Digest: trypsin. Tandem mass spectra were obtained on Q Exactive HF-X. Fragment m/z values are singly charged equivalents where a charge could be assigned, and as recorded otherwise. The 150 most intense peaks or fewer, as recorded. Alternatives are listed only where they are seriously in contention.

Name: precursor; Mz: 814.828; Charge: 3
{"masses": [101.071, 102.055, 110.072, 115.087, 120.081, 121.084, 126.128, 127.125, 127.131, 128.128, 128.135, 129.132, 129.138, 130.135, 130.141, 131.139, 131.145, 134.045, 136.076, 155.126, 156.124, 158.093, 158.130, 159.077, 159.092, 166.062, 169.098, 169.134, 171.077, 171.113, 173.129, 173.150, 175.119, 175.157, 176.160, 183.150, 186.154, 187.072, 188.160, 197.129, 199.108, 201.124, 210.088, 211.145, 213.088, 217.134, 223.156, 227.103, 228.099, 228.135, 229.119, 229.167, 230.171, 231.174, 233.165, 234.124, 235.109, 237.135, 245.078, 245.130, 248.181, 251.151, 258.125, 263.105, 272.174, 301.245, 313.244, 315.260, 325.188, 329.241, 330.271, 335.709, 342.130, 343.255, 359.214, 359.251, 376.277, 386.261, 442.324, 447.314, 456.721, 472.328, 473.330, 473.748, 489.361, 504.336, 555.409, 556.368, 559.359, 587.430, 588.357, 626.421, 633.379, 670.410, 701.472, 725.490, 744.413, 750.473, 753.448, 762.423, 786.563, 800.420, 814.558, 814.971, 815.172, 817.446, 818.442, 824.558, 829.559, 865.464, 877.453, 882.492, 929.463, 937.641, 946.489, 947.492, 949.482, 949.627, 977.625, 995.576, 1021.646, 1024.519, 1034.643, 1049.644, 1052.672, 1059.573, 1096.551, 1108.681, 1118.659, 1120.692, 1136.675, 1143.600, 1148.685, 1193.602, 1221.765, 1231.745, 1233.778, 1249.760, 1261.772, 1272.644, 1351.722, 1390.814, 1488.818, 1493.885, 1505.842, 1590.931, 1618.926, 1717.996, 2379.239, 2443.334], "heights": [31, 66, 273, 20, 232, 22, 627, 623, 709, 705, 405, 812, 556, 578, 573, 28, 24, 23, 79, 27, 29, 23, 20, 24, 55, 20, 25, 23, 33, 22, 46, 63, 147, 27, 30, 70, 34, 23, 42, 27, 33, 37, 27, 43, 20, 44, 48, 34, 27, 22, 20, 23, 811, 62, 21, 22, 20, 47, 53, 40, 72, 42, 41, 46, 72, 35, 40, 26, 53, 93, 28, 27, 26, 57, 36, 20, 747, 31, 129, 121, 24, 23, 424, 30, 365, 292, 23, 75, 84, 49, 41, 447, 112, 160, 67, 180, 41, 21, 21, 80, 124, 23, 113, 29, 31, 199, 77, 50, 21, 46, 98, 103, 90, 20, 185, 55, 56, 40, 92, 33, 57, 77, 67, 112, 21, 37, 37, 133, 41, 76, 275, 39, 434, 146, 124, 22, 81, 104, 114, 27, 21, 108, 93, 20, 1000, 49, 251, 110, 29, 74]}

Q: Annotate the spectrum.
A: y1 +K(tmt) = 376.277; y2 +I = 489.361; y3 +H = 626.421; y4 +V = 725.490; y5 +V = 824.558; y6 +L = 937.641; y7 +D = 1052.672; b1 +(tmt)-K(tmt) = 587.430; b2 +N = 701.472; b4 +IY = 977.625; b5 +G = 1034.643; b6 +N = 1148.685; b7 +I = 1261.772; b8 +E = 1390.814; b9 +D = 1505.842; b10 +L = 1618.926; b11 +V = 1717.996; y1-NH3 = 359.251; b9-NH3 = 1488.818; b9-H2O 2+ = 744.413; a3 = 786.563; a4 = 949.627; a6 = 1120.692; a7 = 1233.778; a10 = 1590.931; internal DL-CO = 201.124; internal HI-CO = 223.156; internal NI = 228.135; internal DL = 229.119; internal VH = 237.135; internal ED = 245.078; internal HI = 251.151; Imm-E = 102.055; Imm-H = 110.072; Imm-Y = 136.076; tag ion = 230.171; tag reporter = 126.128; tag reporter = 127.125; tag reporter = 127.131; tag reporter = 128.128; tag reporter = 128.135; tag reporter = 129.132; tag reporter = 129.138; tag reporter = 130.135; tag reporter = 130.141; tag reporter = 131.139; tag reporter = 131.145; tag ion isotope = 231.174

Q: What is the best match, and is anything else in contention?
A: (tmt)-K(tmt)NIYGNIEDLVVHIK(tmt)
Probability correct: 0.99

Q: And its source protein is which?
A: Alkyldihydroxyacetonephosphate synthase, peroxisomal (AGPS, O00116), residues 323 to 337.

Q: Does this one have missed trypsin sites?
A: Missed cleavages: 1; C-terminal to K1.

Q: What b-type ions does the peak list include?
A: b1, b2, b4, b5, b6, b7, b8, b9, b10 and b11.